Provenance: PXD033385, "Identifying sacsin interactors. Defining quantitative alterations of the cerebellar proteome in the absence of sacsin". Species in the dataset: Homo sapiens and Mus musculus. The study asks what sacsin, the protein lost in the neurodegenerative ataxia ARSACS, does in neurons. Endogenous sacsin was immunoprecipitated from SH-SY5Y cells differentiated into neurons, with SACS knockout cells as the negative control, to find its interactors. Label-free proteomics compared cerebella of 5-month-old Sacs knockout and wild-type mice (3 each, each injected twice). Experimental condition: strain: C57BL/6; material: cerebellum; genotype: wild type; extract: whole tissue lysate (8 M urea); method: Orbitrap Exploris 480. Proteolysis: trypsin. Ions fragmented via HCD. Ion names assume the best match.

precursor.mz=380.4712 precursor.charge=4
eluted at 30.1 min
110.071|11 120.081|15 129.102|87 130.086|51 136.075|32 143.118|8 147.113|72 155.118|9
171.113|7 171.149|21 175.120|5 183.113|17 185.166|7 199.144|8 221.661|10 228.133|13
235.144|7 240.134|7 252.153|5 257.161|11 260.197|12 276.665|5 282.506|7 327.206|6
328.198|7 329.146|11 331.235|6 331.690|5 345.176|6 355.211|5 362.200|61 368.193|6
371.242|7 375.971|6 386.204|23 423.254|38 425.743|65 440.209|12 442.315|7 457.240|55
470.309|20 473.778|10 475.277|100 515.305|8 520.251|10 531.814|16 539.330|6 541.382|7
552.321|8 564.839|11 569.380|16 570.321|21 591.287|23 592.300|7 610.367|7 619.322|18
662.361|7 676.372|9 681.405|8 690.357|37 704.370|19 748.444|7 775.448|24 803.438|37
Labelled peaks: y1 +K = 147.113, y2 +L = 260.197, y3 +A = 331.235, y7^2 = 425.743, y8^2 +V = 475.277, y9^2 +L = 531.814, b2 +KQ = 257.161, b3 +E = 386.204, b4 +A = 457.240, b5 +L = 570.321, y1-H2O = 129.102, y1-NH3 = 130.086, b2-NH3 = 240.134, b2-H2O^2 = 120.081, b3-H2O = 368.193, b4-NH3 = 440.209, prec-H2O^4 = 375.971, internal-VA-CO = 143.118, internal-VA = 171.113, internal-QEA = 329.146, internal-ARYE = 520.251, imm Y = 136.075
Assignment: KQEALVARYEALK [almost certain, 99%]
PTMs: none
Elemental formula: C68H115N19O20
Cleavages seen: 8 of 12
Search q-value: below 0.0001
Probably mixed in: LRTVVTPARVQFK (4+), giving b3 = 371.242, b4 = 470.309, b5 = 569.380, y6 = 748.444